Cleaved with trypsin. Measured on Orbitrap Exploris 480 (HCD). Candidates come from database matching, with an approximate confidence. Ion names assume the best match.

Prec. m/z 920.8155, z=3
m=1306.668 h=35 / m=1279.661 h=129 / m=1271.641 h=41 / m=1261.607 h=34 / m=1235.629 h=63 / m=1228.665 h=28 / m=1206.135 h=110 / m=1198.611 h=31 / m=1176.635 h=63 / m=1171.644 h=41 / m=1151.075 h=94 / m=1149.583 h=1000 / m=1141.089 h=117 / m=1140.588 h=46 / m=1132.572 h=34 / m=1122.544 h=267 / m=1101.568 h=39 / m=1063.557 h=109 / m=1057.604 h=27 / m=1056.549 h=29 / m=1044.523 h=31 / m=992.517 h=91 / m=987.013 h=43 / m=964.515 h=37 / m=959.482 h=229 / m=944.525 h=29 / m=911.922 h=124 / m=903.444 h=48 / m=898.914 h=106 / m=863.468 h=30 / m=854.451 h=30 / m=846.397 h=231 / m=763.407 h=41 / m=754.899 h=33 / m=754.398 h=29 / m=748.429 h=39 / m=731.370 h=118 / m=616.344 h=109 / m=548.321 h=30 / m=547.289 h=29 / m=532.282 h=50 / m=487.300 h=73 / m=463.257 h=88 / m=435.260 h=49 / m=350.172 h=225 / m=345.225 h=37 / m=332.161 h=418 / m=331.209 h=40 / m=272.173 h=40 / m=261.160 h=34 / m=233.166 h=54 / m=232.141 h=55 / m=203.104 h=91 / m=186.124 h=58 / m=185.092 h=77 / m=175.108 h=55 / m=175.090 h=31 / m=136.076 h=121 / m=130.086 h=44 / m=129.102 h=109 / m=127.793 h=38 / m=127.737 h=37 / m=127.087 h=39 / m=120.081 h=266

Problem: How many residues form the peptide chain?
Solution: 25 residues.

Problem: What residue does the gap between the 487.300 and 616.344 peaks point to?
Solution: The peaks are 129.044 apart, matching glutamate (E) with residue mass 129.043.

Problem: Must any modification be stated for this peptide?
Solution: Nope.

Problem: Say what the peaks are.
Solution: 232.141 is y2; 331.209 is y3; 487.300 is y5; 616.344 is y6; 731.370 is y7; 846.397 is y8; 959.482 is y9; 1122.544 is y10; 1235.629 is y11; 1306.668 is y12; 987.013 is y18 2+; 1044.523 is y19 2+; 1149.583 is y21 2+; 1206.135 is y22 2+; 1279.661 is y23 2+; 203.104 is b2; 350.172 is b3; 463.257 is b4; 944.525 is b8; 1057.604 is b9; 1171.644 is b10; 1228.665 is b11; 763.407 is b14 2+; 1140.588 is y21-H2O 2+; 1141.089 is y21-NH3 2+; 185.092 is b2-H2O; 332.161 is b3-H2O; 754.398 is b14-H2O 2+; 754.899 is b14-NH3 2+; 175.108 is a2; 435.260 is a4; 233.166 is FL-CO internal; 261.160 is FL internal; 120.081 is imm F; 136.076 is imm Y

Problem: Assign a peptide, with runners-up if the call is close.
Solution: TTFLPLDRINGPEALYLDDEGVVGR
ID confidence: 0.99

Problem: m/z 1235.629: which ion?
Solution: At m/z 1235.629: y11, corresponding to the last 11 residues (LYLDDEGVVGR), charge 1+.

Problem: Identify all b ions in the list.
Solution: b2, b3, b4, b8, b9, b10, b11 and b14.